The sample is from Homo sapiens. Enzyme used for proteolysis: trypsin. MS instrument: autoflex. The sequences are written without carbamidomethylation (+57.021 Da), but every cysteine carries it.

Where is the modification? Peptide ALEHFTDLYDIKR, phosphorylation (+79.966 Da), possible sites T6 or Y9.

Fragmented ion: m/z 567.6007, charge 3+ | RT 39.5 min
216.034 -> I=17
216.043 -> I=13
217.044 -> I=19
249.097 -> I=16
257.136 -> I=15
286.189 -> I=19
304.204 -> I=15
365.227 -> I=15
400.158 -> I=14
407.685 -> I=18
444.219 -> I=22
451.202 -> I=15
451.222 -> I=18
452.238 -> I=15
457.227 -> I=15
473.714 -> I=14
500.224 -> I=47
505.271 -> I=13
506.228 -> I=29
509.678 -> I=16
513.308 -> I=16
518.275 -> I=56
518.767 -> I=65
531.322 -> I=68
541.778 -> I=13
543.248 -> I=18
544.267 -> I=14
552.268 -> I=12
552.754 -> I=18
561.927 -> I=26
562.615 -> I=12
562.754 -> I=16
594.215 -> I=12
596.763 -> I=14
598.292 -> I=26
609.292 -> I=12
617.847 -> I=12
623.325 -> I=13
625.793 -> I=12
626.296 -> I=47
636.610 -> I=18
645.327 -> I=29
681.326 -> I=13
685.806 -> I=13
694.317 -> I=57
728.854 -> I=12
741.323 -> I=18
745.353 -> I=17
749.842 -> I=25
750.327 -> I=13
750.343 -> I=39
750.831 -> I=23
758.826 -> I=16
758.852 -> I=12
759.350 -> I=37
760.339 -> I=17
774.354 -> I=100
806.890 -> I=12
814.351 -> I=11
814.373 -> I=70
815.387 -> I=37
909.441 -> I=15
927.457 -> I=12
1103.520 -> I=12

The modification must be on Y9, not on T6, to fit y6++ at 444.219, y5 at 774.354 and b7 at 814.373. The site is Y9: ALEHFTDLY(+79.97)DIKR.

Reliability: 0.99
Ion assignments: 216.043 -> Y(ph) immonium, 286.189 -> y2-NH3, 407.685 -> b7++, 444.219 -> y6++, 451.222 -> b4, 506.228 -> y11+++, 513.308 -> y4-H2O, 531.322 -> y4, 543.248 -> y8-H2O++, 552.268 -> y8++, 561.927 -> p-NH3+++, 598.292 -> b5, 625.793 -> y9++, 681.326 -> b6-H2O, 685.806 -> y10-NH3++, 694.317 -> y10++, 749.842 -> y11-H2O++, 750.327 -> y11-NH3++, 750.343 -> y11-H2O++ isotope, 750.831 -> y11-NH3++ isotope, 758.852 -> y11++, 774.354 -> y5, 814.373 -> b7, 815.387 -> y12++, 909.441 -> b8-H2O, 927.457 -> b8, 1103.520 -> y8